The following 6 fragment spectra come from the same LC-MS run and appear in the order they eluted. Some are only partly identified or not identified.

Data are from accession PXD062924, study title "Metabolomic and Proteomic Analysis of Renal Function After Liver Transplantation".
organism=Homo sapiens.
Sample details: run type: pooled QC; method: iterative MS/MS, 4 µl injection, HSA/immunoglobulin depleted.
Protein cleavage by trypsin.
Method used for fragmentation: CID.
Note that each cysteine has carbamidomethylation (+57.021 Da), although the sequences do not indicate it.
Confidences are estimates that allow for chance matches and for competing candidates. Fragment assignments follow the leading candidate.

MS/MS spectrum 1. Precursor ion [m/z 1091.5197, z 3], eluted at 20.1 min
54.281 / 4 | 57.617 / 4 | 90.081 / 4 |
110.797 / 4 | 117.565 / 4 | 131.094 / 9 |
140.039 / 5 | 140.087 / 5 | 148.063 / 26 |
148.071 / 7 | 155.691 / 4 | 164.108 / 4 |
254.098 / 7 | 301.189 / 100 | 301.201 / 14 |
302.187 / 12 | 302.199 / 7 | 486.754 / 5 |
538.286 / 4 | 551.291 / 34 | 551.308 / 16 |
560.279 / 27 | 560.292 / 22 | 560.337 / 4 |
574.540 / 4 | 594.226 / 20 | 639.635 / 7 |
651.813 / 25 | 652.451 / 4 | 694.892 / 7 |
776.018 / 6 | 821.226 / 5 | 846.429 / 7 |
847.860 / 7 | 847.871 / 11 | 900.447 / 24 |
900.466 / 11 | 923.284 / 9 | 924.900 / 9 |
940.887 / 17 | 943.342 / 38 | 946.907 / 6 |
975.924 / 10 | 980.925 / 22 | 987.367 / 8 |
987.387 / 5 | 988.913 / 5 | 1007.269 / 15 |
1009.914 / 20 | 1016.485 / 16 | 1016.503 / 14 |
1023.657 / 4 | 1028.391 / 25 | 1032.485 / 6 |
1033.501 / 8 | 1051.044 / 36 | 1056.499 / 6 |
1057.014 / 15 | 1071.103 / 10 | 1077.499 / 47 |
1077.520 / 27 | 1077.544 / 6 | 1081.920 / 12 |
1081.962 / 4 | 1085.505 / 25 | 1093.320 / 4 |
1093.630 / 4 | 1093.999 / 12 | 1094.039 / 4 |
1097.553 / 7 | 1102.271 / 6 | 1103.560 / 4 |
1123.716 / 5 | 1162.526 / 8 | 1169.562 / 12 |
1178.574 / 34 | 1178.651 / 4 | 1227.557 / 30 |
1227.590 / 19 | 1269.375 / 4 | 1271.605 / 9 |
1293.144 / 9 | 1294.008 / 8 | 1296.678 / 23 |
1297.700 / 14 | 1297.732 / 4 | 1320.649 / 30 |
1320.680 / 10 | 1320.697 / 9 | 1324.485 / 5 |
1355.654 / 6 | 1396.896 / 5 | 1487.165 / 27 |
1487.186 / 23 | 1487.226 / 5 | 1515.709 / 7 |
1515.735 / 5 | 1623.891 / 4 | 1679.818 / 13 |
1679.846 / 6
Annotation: no assignments
ID: none found

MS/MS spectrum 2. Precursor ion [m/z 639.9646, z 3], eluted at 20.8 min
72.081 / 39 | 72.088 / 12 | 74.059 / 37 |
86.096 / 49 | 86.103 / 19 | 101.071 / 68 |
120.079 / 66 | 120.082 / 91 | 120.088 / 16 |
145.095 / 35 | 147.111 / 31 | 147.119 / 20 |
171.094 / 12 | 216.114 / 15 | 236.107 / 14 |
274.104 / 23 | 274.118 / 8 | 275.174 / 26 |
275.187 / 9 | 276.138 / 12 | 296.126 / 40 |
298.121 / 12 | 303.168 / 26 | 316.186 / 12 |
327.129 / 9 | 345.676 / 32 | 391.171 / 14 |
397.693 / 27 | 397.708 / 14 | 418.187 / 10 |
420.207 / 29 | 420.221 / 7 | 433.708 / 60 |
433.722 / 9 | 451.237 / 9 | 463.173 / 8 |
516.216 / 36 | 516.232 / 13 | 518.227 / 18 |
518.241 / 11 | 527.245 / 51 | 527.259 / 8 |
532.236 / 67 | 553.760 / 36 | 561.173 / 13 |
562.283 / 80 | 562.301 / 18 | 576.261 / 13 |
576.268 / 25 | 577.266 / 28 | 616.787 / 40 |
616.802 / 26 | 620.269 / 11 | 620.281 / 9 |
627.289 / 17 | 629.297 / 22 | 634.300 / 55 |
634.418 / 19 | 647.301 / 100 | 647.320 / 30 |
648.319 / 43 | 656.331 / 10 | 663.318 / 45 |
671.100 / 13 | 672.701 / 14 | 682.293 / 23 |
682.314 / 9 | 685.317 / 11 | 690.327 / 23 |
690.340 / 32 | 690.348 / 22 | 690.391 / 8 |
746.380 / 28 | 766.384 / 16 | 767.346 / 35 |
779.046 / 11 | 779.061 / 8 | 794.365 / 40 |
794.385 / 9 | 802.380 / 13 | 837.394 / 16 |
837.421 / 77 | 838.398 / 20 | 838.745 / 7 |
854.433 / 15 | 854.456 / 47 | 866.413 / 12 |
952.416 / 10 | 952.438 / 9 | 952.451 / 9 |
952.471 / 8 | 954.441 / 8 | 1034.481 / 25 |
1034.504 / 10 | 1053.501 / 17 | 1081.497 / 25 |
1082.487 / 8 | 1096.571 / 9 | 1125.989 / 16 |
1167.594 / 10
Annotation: 74.059 (y1++), 86.096 (L/I immonium), 101.071 (Q immonium), 120.082 (F immonium), 145.095 (y3++), 147.111 (y1), 274.104 (internal GSE), 275.174 (a2), 303.168 (b2), 345.676 (y7++), 518.241 (y10-H2O++), 527.245 (y10++), 553.760 (y11-H2O++), 562.283 (y6), 576.268 (b5), 627.289 (y12-H2O++), 629.297 (b6-H2O), 634.300 (p-NH3+++), 647.301 (b6), 690.340 (y7), 794.365 (b7), 837.421 (y8), 952.438 (y9), 1053.501 (y10), 1081.497 (b10)
ID: [Delta:H(2)C(2)]-LYGSEAFATDFQDSAAAK
ID confidence: 85%
Alternative assignments: none close
Theoretical neutral mass: 1916.8792 Da
Mass error: -3.8 ppm
Protein's organism: Homo sapiens
Residues whose order the peaks leave open: L1-Y2, G3-E5, D13-A15

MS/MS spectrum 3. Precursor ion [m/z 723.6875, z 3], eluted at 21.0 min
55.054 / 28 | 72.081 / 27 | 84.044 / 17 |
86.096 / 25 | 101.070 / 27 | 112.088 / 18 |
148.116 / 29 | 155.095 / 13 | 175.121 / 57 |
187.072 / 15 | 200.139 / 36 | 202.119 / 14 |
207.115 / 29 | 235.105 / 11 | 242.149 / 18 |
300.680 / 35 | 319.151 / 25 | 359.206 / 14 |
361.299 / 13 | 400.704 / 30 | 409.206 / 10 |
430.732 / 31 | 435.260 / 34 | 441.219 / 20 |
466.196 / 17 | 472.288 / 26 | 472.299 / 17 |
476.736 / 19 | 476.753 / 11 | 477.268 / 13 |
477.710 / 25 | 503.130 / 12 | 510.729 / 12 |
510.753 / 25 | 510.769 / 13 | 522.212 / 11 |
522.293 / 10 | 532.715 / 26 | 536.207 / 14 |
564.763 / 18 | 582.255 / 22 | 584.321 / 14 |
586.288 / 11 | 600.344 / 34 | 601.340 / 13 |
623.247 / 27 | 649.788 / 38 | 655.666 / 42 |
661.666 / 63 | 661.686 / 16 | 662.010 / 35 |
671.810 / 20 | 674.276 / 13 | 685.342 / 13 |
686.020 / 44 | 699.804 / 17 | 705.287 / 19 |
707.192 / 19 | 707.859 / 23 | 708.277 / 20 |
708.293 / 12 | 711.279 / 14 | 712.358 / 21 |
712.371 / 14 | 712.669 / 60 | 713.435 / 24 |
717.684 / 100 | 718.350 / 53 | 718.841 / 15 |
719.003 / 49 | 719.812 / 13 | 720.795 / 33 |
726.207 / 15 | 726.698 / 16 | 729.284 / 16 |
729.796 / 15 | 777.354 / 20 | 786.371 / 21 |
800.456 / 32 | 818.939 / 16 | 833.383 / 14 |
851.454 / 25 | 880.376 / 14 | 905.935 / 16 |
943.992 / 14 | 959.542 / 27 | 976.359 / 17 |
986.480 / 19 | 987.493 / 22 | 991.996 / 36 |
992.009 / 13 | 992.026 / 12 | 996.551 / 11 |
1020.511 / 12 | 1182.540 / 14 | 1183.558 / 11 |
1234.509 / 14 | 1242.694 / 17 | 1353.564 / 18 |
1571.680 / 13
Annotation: 72.081 (V immonium), 84.044 (E-H2O immonium), 86.096 (L/I immonium), 101.070 (Q immonium), 112.088 (R-NH3 immonium), 175.121 (y1), 187.072 (b2), 300.680 (y5++), 359.206 (y3), 472.288 (y4), 510.729 (b9++), 536.207 (b5), 600.344 (y5), 661.666 (y17+++), 713.435 (y6), 717.684 (p-H2O+++), 719.812 (b13-H2O++), 800.456 (y7), 905.935 (b16++), 991.996 (y17++)
ID: DAPDHQELNLDVSLQLPSR and a sodium ion in place of a proton (+21.982 Da), position not fixed by the fragments
ID confidence: 90%
Alternative assignments: none close
Protein's organism: Homo sapiens

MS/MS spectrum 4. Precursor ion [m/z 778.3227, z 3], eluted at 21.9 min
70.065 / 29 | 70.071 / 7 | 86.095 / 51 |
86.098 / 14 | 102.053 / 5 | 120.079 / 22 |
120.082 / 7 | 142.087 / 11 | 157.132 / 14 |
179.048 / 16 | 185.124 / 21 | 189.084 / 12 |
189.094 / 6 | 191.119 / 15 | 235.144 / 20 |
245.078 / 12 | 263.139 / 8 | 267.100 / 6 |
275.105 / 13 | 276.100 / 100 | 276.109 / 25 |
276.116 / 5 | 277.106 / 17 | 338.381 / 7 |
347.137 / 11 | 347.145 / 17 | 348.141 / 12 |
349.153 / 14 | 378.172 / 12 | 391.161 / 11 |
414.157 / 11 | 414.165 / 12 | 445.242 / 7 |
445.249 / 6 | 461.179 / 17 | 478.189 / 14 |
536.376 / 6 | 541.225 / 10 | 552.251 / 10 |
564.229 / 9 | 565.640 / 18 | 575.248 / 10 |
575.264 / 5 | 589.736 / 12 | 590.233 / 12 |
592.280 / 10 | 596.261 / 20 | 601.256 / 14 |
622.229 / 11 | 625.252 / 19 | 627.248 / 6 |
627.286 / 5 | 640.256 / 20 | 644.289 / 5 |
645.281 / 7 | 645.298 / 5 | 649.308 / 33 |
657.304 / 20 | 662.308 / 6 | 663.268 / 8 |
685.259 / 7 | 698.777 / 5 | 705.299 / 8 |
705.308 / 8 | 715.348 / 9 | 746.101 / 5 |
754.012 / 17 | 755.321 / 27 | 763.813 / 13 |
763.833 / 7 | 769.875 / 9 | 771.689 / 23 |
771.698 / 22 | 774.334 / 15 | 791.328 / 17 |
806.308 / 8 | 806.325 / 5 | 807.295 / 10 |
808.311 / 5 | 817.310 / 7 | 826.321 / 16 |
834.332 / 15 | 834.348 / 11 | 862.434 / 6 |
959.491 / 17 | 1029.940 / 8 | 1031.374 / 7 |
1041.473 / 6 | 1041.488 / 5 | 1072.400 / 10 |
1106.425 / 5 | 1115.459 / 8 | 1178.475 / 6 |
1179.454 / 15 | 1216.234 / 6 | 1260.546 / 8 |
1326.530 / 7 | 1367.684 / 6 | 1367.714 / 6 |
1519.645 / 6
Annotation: 70.065 (P immonium), 86.095 (L/I immonium), 102.053 (E immonium), 120.082 (F immonium), 179.048 (y1), 235.144 (a2), 263.139 (b2), 276.100 (y2), 347.137 (y3), 461.179 (y4), 478.189 (internal AEYN), 541.225 (b4), 806.308 (y7-H2O), 807.295 (y7-NH3)
ID: VYDYYETDEFAIAEYNAPC
ID confidence: 90%
Alternative assignments: none close
Theoretical neutral mass: 2331.9518 Da
Mass error: -2.4 ppm
Protein's organism: Homo sapiens
Residues whose order the peaks leave open: V1-Y2, D3-Y4, Y5-Y15

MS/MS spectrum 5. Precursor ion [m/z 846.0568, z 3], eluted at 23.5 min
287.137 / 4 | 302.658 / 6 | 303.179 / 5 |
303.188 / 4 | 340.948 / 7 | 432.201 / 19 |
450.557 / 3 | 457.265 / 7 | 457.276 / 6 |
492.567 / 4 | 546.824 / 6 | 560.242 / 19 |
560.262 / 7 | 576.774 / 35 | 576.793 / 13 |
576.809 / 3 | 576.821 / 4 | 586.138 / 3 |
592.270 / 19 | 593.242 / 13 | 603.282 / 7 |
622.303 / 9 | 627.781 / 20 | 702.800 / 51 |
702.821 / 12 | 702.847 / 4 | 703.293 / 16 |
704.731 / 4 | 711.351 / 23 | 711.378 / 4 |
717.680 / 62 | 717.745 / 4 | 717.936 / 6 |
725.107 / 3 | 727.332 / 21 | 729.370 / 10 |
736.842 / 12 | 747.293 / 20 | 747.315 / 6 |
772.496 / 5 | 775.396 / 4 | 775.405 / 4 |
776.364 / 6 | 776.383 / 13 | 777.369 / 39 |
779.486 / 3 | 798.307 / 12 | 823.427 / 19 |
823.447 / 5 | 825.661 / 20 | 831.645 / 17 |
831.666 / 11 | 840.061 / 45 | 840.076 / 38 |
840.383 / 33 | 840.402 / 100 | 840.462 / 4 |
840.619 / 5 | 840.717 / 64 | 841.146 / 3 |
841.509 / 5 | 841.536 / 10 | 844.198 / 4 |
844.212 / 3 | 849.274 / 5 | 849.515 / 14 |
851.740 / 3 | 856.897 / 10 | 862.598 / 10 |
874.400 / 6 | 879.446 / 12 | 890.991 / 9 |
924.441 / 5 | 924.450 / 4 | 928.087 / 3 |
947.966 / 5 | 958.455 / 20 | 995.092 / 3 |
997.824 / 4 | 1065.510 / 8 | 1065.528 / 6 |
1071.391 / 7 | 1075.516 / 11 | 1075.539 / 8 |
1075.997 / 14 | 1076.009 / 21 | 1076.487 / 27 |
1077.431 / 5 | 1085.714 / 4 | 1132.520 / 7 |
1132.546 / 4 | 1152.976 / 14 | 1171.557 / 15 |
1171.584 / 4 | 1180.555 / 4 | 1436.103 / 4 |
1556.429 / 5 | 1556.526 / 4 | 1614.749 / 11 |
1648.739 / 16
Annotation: no assignments
ID: unassigned

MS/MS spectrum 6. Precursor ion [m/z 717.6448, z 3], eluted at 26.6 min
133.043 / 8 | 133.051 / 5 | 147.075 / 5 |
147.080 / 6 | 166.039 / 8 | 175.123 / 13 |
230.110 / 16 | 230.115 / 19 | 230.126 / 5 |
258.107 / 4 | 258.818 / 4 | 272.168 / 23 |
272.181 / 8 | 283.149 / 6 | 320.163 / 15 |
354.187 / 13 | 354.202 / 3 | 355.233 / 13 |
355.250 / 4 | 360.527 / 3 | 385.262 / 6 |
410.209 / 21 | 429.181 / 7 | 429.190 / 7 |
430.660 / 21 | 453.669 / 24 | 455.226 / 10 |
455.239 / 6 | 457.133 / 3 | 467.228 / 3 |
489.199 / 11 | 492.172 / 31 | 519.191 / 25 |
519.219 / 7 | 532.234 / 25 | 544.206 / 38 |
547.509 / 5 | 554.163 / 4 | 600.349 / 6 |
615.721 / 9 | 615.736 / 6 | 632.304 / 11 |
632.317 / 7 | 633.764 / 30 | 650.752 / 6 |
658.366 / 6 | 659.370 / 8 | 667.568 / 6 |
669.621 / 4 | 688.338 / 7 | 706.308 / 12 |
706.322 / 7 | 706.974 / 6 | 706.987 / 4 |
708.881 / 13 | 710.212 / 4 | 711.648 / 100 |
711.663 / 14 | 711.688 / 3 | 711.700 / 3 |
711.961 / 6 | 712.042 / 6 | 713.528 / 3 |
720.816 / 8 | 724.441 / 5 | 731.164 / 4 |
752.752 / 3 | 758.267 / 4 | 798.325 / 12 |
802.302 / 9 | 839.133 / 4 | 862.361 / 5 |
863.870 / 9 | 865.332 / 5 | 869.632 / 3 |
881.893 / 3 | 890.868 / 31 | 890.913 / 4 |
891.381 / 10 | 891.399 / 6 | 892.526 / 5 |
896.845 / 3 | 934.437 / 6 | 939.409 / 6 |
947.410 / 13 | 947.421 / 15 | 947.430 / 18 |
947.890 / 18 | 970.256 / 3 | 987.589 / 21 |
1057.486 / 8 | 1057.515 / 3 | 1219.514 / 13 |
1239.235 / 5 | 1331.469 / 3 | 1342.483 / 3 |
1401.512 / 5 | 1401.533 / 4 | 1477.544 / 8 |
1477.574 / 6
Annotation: no assignments
ID: no reliable match